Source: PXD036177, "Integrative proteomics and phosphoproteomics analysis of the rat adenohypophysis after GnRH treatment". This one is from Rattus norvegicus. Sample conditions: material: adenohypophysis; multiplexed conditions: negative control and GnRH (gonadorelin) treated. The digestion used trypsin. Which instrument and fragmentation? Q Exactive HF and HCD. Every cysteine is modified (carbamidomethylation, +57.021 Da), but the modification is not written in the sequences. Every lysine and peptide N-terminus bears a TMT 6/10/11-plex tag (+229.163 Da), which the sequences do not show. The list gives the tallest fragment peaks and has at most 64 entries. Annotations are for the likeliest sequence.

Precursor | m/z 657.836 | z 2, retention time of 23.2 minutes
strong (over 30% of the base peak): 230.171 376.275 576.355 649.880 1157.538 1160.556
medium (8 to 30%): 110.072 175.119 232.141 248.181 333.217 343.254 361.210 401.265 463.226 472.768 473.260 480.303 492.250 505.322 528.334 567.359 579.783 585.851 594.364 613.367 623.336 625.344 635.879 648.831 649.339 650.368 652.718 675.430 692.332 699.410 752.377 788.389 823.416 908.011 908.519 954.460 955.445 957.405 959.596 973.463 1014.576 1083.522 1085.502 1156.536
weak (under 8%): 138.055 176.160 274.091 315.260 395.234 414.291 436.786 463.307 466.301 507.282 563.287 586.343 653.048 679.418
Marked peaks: [(376.28, "y1 +K"), (463.31, "y2 +S"), (623.34, "y3 +C"), (752.38, "y4 +E"), (823.42, "y5 +A"), (954.46, "y6 +M"), (361.21, "b1 +M"), (492.25, "b2 +M"), (563.29, "b3 +A"), (692.33, "b4 +E"), (333.22, "a1"), (648.83, "precursor-H2O 2+"), (230.17, "cleaved tag"), (649.34, "precursor-H2O 2+ M+1")]
Best match: MMAECSK
Posterior probability: 0.99
Not ruled out: -
Molecular formula: C48[13C]8H97N11[15N]2O16S3; Theoretical neutral mass: 1313.6547 Da; Cleavages seen: 6 of 6; Measured neutral mass: 1313.657 Da; Peptide ends: one end was not made by the enzyme